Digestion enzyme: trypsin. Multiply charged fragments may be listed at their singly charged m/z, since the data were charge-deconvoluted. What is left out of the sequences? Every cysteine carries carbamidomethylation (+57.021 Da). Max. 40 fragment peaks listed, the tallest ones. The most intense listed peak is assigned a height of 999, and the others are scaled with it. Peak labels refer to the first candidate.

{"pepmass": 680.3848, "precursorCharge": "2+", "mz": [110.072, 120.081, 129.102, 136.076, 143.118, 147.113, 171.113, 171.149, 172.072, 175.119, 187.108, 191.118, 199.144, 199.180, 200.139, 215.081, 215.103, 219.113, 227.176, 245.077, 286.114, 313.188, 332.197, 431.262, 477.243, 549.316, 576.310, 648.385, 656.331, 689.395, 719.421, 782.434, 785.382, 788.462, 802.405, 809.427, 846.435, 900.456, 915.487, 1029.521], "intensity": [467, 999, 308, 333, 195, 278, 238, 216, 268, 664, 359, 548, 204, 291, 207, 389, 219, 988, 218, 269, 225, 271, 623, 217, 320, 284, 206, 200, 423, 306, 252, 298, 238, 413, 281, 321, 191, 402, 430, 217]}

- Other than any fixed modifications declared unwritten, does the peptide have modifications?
  No.

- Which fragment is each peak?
  120.081 -> imm(F), 129.102 -> y1-H2O, 147.113 -> y1, 191.118 -> a2, 219.113 -> b2, 332.197 -> b3, 431.262 -> y4, 656.331 -> y6-H2O, 785.382 -> y7-NH3, 802.405 -> y7, 915.487 -> y8

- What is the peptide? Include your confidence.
  AFLLLQQDNGLK - 0.99